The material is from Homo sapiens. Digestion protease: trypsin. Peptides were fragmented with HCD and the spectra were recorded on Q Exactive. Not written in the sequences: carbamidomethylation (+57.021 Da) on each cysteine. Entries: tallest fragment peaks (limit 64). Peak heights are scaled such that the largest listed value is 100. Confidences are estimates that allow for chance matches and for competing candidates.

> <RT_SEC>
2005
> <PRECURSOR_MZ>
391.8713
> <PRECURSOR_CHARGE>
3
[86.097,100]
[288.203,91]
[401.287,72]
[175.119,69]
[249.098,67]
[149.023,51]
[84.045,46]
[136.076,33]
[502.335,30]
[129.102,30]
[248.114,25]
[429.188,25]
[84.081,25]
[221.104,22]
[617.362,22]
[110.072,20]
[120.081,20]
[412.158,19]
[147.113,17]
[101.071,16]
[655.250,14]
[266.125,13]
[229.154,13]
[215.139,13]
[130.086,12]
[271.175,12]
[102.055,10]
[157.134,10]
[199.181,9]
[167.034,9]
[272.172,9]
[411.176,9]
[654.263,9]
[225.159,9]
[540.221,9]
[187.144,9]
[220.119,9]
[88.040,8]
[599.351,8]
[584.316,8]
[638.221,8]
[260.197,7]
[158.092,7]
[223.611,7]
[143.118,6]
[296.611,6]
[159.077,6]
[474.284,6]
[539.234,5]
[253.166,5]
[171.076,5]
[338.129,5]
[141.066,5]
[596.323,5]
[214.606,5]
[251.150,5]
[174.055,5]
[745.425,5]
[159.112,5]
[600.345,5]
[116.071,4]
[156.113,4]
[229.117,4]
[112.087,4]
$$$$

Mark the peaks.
[(86.097, "imm(L/I)"), (288.203, "y2"), (401.287, "y3"), (175.119, "y1"), (249.098, "b2-NH3"), (84.045, "imm(Q-NH3)"), (136.076, "imm(Y)"), (502.335, "y4"), (248.114, "b2-H2O"), (429.188, "b3"), (617.362, "y5"), (110.072, "imm(H)"), (412.158, "b3-NH3"), (101.071, "a1"), (655.250, "b5-NH3"), (266.125, "b2"), (215.139, "internal TL"), (271.175, "y2-NH3"), (411.176, "b3-H2O"), (654.263, "b5-H2O"), (540.221, "b4-NH3"), (187.144, "internal TL-CO"), (88.040, "imm(D)"), (599.351, "y5-H2O"), (158.092, "y1-NH3"), (539.234, "b4-H2O"), (745.425, "y6"), (112.087, "imm(R-NH3)")]

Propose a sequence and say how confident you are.
QHYQDTLIR (confidence 99%)